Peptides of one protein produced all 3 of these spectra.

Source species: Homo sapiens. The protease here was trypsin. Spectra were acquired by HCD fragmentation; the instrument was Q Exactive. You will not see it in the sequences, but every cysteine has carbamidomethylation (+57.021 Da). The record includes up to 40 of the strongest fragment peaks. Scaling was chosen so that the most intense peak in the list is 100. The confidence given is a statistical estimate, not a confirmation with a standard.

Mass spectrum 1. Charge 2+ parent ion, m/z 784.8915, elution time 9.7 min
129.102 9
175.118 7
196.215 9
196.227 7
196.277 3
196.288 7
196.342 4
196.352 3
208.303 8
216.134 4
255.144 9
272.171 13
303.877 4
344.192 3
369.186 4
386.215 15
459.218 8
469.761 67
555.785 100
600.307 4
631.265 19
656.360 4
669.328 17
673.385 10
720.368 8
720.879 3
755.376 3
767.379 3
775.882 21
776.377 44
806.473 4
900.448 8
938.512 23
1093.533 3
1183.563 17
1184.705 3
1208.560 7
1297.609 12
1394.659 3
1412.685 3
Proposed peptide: SKQDGDLRGPENPR
Certainty: confident, 99%
Peaks accounted for:
ion	m/z
y1	175.118
y2	272.171
y3	386.215
y6	669.328
y8	938.512
y8++	469.761
y10++	555.785
b2	216.134
b3	344.192
b4	459.218
b6	631.265
b8	900.448
b11	1183.563
b12	1297.609
b13	1394.659
y2-NH3	255.144
y3-NH3	369.186
y10-NH3	1093.533
y11-NH3	1208.560
precursor-H2O++	775.882
precursor-NH3++	776.377

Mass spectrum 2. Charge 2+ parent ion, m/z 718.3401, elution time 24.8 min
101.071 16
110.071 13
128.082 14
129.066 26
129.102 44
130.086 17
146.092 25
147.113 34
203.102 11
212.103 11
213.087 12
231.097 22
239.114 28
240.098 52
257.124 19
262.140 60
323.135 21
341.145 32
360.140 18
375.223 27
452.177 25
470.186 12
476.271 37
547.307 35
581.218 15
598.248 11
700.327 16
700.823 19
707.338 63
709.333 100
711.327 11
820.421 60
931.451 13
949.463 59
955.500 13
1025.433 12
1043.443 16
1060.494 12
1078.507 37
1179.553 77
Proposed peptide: QQTEELCATIDK
Certainty: confident, 99%
Peaks accounted for:
ion	m/z
y1	147.113
y2	262.140
y3	375.223
y4	476.271
y5	547.307
y6	707.338
y7	820.421
y8	949.463
y9	1078.507
y10	1179.553
b2	257.124
y1-H2O	129.102
y1-NH3	130.086
y8-H2O	931.451
y9-H2O	1060.494
b2-H2O	239.114
b2-NH3	240.098
b3-NH3	341.145
b4-NH3	470.186
b5-H2O	598.248
b6-H2O	711.327
b9-H2O	1043.443
a1	101.071
precursor-H2O++	709.333
internal TE-CO	203.102
internal TE-H2O	213.087
internal TE	231.097
internal TEE	360.140

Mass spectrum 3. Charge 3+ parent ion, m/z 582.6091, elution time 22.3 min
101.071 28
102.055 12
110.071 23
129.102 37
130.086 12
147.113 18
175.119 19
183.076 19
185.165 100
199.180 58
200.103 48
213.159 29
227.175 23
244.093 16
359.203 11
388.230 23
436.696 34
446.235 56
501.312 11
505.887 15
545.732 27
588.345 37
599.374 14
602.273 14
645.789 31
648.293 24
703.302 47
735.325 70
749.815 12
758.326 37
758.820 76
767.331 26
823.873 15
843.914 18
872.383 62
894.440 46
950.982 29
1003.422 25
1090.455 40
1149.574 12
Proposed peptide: VLQDSLSMHSSDSPSR
Certainty: confident, 99%
Peaks accounted for:
ion	m/z
y1	175.119
y3	359.203
y4	446.235
y6	648.293
y7	735.325
y8	872.383
y8++	436.696
y9	1003.422
y10	1090.455
y10++	545.732
y11++	602.273
y12++	645.789
y13++	703.302
y14++	767.331
y15++	823.873
b2	213.159
y14-H2O++	758.326
y14-NH3++	758.820
a2	185.165
internal QD	244.093
Imm-Q	101.071
Imm-H	110.071

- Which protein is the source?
  Muscular LMNA-interacting protein (MLIP, Q5VWP3).

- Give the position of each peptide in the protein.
  SKQDGDLRGPENPR (564-577), QQTEELCATIDK (794-805), VLQDSLSMHSSDSPSR (806-821).

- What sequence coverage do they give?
  Coverage: 42 of 993 residues, 4%.